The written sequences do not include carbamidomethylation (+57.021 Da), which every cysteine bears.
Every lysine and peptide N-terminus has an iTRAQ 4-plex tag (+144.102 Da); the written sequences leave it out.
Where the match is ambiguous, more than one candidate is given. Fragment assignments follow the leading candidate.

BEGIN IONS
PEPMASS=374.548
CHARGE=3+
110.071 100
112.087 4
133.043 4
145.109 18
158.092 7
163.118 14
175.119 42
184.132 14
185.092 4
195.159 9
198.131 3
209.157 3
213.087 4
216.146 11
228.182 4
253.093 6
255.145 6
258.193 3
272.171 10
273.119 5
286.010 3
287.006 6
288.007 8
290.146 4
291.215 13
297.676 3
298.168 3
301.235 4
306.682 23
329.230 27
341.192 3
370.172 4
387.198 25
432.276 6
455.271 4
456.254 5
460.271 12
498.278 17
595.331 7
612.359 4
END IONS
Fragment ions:
* 175.119 = y1+ +R
* 272.171 = y2+ +P
* 612.359 = y5+ +PSR
* 306.682 = y5++
* 258.193 = b1+ +L
* 198.131 = b2++ +H
* 158.092 = y1-NH3+
* 255.145 = y2-NH3+
* 498.278 = y4-NH3+
* 595.331 = y5-NH3+
* 297.676 = y5-H2O++
* 298.168 = y5-NH3++
* 185.092 = PS internal
* 213.087 = DP internal
* 253.093 = HD internal
* 341.192 = PSR internal
* 110.071 = imm. H
* 112.087 = imm. R-NH3
* 145.109 = tag ion
Top hit: LHDPSRPR [firm, 99%]
PTMs: only the fixed ones
Formula: C45[13C]3H80N17[15N]O13
Calculated monoisotopic mass: 1120.6223 Da
Bond coverage: 5 of 7
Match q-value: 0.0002
Measured neutral mass: 1120.622 Da

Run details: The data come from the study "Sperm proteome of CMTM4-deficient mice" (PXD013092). The sample was taken from Mus musculus. Conditions of this sample: material: sperm; itraq mix: Cmtm4 knockout and wild type. The proteins underwent trypsin digestion. Mass spectrometer used: Q Exactive.